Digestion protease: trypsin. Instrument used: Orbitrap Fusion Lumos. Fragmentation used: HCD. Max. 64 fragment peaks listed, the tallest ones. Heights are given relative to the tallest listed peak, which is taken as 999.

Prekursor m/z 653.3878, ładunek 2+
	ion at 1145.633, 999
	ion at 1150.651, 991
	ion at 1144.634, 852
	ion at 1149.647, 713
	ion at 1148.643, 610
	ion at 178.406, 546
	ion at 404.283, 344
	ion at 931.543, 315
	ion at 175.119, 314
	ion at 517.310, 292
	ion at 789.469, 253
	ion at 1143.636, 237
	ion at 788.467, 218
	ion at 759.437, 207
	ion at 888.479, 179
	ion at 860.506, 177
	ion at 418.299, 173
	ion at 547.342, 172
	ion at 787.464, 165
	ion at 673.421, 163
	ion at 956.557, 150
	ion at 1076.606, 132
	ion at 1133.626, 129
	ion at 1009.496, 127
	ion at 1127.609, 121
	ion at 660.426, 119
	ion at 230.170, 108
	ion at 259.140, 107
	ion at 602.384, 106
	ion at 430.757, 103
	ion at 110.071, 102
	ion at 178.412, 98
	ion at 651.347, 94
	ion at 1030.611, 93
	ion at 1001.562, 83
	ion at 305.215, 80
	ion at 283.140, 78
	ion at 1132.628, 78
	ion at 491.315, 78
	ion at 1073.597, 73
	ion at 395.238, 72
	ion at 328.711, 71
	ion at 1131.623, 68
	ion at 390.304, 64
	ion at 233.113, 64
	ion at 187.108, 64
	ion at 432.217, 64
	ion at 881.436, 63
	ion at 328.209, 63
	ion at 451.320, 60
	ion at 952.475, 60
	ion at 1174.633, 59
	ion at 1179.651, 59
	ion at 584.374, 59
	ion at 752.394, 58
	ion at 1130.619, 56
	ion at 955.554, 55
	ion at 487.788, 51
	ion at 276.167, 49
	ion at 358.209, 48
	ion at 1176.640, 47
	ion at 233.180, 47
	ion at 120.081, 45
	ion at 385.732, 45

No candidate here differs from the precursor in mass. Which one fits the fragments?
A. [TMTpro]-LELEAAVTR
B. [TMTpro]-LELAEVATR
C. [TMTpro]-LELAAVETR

It's A: [TMTpro]-LELEAAVTR. b and y ions with a match: 12 for A, 9 for B and 8 for C.

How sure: 0.99
Fragment ions: [(931.543, "b6"), (175.119, "y1"), (517.310, "y5"), (789.469, "b4"), (759.437, "y7"), (888.479, "y8"), (860.506, "b5"), (418.299, "b1"), (547.342, "b2"), (660.426, "b3"), (259.140, "y2-17"), (1030.611, "b7"), (305.215, "tag ion"), (390.304, "a1"), (276.167, "y2"), (358.209, "y3-17")]